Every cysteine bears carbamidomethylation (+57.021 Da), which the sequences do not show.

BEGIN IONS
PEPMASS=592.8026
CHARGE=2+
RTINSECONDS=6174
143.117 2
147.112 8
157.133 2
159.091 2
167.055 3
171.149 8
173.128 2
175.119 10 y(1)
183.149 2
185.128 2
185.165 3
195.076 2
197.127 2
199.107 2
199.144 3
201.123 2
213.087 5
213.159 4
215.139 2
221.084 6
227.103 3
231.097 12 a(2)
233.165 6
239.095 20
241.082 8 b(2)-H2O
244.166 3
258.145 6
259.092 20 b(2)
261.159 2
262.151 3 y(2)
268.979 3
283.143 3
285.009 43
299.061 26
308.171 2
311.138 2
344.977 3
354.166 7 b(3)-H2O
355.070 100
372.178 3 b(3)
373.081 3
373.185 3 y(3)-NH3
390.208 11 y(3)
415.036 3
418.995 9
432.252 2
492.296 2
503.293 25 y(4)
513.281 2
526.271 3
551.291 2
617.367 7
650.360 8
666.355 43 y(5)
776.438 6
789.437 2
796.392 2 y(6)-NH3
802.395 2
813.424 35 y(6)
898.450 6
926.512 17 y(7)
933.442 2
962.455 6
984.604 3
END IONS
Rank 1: EELFYLQSR, probability 0.99
Elemental formula: C54H81N13O17
Calculated mass: 1183.5873 Da
Share of listed intensity explained: 36%
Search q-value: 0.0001

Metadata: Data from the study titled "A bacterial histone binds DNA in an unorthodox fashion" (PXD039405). Conditions of this sample: organism: Bdellovibrio bacteriovorus; material: cells; extract: whole cell extract; method: Q Exactive, HCD, 120 min gradient. Digestion enzyme: trypsin. The fragmentation method was HCD.